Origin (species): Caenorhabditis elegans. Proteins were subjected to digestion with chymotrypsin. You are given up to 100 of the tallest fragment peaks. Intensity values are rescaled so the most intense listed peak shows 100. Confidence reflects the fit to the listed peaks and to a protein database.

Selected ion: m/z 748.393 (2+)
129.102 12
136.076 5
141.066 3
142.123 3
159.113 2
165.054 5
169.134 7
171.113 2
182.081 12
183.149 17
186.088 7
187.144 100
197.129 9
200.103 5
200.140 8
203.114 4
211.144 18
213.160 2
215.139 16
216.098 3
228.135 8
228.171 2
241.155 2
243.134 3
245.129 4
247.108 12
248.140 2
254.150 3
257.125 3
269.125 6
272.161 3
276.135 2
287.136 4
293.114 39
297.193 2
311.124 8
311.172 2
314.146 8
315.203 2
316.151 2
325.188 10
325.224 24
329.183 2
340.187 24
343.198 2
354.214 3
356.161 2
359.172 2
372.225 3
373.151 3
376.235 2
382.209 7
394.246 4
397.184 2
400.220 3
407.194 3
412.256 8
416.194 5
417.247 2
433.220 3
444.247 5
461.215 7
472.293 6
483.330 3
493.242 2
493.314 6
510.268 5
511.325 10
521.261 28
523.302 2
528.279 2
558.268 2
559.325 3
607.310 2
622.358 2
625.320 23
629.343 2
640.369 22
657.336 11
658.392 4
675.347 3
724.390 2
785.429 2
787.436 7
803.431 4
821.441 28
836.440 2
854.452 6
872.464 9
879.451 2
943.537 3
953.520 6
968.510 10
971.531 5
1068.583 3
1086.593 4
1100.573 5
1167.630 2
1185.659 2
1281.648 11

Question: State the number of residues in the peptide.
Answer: 14 residues long.

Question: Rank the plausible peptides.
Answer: TIGGAQFPVKSVEY
Confidence: 0.99

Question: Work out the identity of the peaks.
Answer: {"182.081": "y1", "311.124": "y2", "625.320": "y5", "724.390": "y6", "821.441": "y7", "968.510": "y8", "1281.648": "y12", "215.139": "b2", "272.161": "b3", "329.183": "b4", "400.220": "b5", "528.279": "b6", "675.347": "b7", "1086.593": "b11", "1185.659": "b12", "293.114": "y2-H2O", "607.310": "y5-H2O", "803.431": "y7-H2O", "197.129": "b2-H2O", "254.150": "b3-H2O", "311.172": "b4-H2O", "382.209": "b5-H2O", "510.268": "b6-H2O", "657.336": "b7-H2O", "1068.583": "b11-H2O", "187.144": "a2", "372.225": "a5", "171.113": "IG internal", "186.088": "GGA internal", "200.103": "AQ internal", "228.135": "IGG internal", "228.171": "VK internal", "245.129": "FP internal", "248.140": "QF-CO internal", "257.125": "GAQ internal", "276.135": "QF internal", "297.193": "VKS-H2O internal", "314.146": "GGAQ internal", "315.203": "VKS internal", "316.151": "SVE internal", "325.224": "PVK internal", "412.256": "PVKS internal", "444.247": "KSVE internal", "472.293": "FPVK internal", "511.325": "PVKSV internal", "640.369": "PVKSVE internal", "136.076": "Imm-Y"}

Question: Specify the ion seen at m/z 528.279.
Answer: The signal at m/z 528.279 corresponds to b6, namely the first 6 residues (TIGGAQ), charge 1+.